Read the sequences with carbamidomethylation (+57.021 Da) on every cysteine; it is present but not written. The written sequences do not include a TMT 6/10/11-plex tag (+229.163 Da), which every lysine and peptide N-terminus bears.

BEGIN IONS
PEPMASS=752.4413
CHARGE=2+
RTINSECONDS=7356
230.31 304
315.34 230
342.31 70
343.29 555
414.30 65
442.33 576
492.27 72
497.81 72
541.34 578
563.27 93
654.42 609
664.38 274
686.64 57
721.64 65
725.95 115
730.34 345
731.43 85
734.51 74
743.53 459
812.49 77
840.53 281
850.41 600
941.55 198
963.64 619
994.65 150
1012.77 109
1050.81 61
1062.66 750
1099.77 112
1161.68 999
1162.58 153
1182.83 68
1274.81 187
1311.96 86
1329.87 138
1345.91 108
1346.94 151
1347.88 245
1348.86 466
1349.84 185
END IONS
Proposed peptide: IVVLWTASTER
Posterior probability: 0.99
Alternatives: none
Chemical formula: C66[13C]4H115N16[15N]O19
Theoretical neutral mass: 1502.8660 Da
Cleavages seen: 9 of 10
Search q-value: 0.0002
From protein: inositol-3-phosphate synthase (PAPYR_1227, A0ABQ8USF5)
Observed mass: 1502.868 Da
Order not fixed by the main ion series: T9-E10
Peak labels:
a1: 315.34
b1: 343.29
a2: 414.30
b2: 442.33
y4: 492.27
b3: 541.34
y5: 563.27
b4: 654.42
y6: 664.38
prec-H2O(2+): 743.53
a5: 812.49
b5: 840.53
y7: 850.41
b6: 941.55
y8: 963.64
b7-H2O: 994.65
b7: 1012.77
y9: 1062.66
b8: 1099.77
y10: 1161.68
y10+i: 1162.58
b9-H2O: 1182.83
b10-H2O: 1311.96
b10: 1329.87

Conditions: Species sampled: Paratrimastix pyriformis. Conditions of this sample: material: cells; tmt channels: differential centrifugation subcellular fractions (LOPIT). Digestion: trypsin. Note that the data were acquired on Orbitrap Fusion with CID fragmentation. Fragments were measured at unit resolution, so match them within 0.5 m/z.